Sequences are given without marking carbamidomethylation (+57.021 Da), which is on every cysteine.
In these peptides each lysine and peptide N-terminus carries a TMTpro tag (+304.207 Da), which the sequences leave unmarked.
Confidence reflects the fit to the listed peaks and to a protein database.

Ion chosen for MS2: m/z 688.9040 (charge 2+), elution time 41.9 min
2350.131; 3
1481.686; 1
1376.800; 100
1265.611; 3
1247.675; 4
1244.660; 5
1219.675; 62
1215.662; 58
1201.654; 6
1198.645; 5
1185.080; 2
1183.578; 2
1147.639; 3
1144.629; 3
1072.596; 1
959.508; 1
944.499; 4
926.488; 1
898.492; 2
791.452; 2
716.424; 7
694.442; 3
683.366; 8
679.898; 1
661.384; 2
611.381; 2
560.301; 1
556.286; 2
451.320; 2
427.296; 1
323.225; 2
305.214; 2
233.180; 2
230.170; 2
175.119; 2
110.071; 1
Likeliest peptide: LQDGSVK + a sodium ion in place of a proton (+21.982 Da) (site open)
Estimated confidence: 0.35
Interpreted peaks: 451.320 [y(1) +K], 694.442 [y(4) +GSV], 959.508 [y(6) +QD(na)], 683.366 [b(3) +LQD(na)], 926.488 [b(6) +GSV], 898.492 [a(6)], 679.898 [precursor-H2O 2+], 1376.800 [precursor], 305.214 [whole tag]

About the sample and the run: The sample was prepared from Rattus norvegicus. Sample conditions: material: hippocampus; time: aged (70 weeks old at start); tmt mix: ethanol gavage and water gavage rats; fraction: 4. The proteins underwent trypsin digestion. Data were collected on Q Exactive HF.